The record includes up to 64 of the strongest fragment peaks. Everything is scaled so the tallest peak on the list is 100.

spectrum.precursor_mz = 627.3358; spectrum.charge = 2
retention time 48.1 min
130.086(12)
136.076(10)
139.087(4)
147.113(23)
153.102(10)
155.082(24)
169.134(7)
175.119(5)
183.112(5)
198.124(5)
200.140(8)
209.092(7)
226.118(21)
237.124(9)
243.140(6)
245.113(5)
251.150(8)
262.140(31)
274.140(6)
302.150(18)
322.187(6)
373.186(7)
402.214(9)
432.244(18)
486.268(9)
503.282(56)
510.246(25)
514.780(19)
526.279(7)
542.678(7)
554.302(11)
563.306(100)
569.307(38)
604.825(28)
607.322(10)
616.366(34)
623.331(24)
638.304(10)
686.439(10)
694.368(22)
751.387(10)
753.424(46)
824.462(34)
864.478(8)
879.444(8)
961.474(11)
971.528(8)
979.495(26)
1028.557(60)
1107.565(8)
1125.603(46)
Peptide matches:
1. [Carbamidomethyl]-APGFAHLAGLDK (confidence 70%)
Fragment annotation: y(11)^2 = 563.306 | y(10) = 1028.557 | y(5) = 503.282 | y(7) = 753.424 | y(11) = 1125.603 | y(8) = 824.462 | y(6) = 616.366 | y(2) = 262.140 | internal PGFAH = 510.246 | internal PGFAHL = 623.331 | internal PG = 155.082 | y(1) = 147.113 | b(2) = 226.118 | y(10)^2 = 514.780 | y(4) = 432.244 | internal PGF = 302.150 | y(1)-17 = 130.086 | y(11)-18^2 = 554.302 | b(7) = 751.387 | b(6) = 638.304 | y(9)^2 = 486.268 | b(9) = 879.444 | y(9) = 971.528 | internal HL = 251.150 | b(11) = 1107.565 | internal PGFA = 373.186 | internal AHL = 322.187 | a(2) = 198.124 | y(2)-17 = 245.113

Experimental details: Source organism: Mus musculus. Conditions of this sample: material: soleus muscle fiber sarcoplasm, laser-microdissected; extract: tryptic digest. Enzyme used for proteolysis: trypsin. Mass spectrometer: Q Exactive.